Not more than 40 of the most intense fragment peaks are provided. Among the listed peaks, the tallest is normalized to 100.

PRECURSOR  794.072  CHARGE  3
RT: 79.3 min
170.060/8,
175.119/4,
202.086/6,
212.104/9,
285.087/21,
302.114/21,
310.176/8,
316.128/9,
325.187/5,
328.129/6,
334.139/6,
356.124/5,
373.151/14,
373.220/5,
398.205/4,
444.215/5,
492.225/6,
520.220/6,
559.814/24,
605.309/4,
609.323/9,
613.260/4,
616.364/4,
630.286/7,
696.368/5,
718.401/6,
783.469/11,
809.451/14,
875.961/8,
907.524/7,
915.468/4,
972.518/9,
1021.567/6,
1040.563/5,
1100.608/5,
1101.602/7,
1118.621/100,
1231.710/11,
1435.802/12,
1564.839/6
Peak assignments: 310.176 [y2 +YK], 609.323 [y5 +GEI], 907.524 [y8 +IGK], 1021.567 [y9 +N], 1118.621 [y10 +P], 559.814 [y10^2], 1231.710 [y11 +I], 1435.802 [y13 +GF], 718.401 [y13^2], 1564.839 [y14 +E], 875.961 [y15^2 +W], 302.114 [b2 +WD], 373.151 [b3 +A], 630.286 [b6 +SGI], 1100.608 [y10-H2O], 1101.602 [y10-NH3], 212.104 [internal PN], 316.128 [internal WE], 325.187 [internal IPN], 334.139 [internal EGF], 520.220 [internal WEGF]
Sequences that fit:
  WDASGIWEGFIPNIGKGEIYK	0.99
Molecular formula: C113H162N26O31 | Calculated monoisotopic mass: 2379.1899 Da | Cleavages seen: 11 of 20 | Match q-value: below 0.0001 | Order not shown by the fragments: W1-D2, S4-I6, G9-F10, I14-K16, G17-I19, Y20-K21

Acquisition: Origin (species): Maribacter sp. MAR_2009_72. The digesting enzyme was trypsin. These are HCD spectra acquired on Q Exactive HF.